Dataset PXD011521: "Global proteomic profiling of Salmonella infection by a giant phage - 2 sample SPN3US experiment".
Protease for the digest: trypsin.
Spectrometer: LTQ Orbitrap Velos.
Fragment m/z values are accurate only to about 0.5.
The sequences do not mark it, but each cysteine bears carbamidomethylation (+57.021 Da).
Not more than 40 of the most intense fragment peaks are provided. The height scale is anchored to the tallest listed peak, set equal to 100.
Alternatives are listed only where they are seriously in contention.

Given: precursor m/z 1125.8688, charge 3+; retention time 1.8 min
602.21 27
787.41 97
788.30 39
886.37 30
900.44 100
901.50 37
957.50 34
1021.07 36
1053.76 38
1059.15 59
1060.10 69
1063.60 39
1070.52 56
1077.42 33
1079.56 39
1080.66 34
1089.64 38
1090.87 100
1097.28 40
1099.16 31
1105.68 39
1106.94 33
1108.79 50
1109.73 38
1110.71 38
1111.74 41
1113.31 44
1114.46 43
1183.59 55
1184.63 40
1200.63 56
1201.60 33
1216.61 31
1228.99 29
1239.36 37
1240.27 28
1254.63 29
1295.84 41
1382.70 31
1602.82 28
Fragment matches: 602.21 [y6], 787.41 [y8], 1063.60 [y10], 1200.63 [y11], 1021.07 [y28^3], 900.44 [b8 or y9], 788.30 [y8 isotope], 1201.60 [y11 isotope]
Best candidate: AEDREAVEALLAQ(deam)YGLADCVHYLGQALAGDR (confidence 0.15); else AEDREAVEALLAQYGLADCVHYLGQALAGDR via the M+1 peak (confidence 0.10)
Precursor neutral mass: 3374.585 Da